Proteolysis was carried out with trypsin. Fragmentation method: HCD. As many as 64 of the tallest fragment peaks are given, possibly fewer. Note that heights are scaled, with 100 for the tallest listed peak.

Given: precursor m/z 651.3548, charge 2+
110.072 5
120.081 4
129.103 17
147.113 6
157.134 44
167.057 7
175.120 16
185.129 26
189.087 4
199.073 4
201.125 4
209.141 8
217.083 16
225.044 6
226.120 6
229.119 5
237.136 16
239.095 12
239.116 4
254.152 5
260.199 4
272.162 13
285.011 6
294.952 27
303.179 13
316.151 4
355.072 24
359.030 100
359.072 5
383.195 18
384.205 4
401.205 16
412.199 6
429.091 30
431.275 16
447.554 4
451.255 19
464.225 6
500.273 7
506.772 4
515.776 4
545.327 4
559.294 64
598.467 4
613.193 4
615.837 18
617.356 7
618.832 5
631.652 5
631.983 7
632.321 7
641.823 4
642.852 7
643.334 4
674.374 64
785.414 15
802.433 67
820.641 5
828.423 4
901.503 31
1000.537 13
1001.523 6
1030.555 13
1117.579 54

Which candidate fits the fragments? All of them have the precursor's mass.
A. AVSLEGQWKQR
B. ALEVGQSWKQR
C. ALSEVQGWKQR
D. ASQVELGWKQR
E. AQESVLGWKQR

Answer C: ALSEVQGWKQR.

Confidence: near certain
Identified fragments: 157.13: a2; 175.12: y1; 185.13: b2; 189.09: int(SE-CO); 199.07: int(SE-H2O); 201.13: int(LS); 217.08: int(SE); 229.12: int(EV); 254.15: b3-H2O; 272.16: b3; 303.18: y2; 316.15: int(SEV); 383.20: b4-H2O; 401.21: b4; 431.28: y3; 451.26: y7^2; 500.27: b5; 506.77: y8-H2O^2; 515.78: y8^2; 559.29: y9^2; 615.84: y10^2; 617.36: y4; 674.37: y5; 785.41: y6-NH3; 802.43: y6; 901.50: y7; 1030.56: y8; 1117.58: y9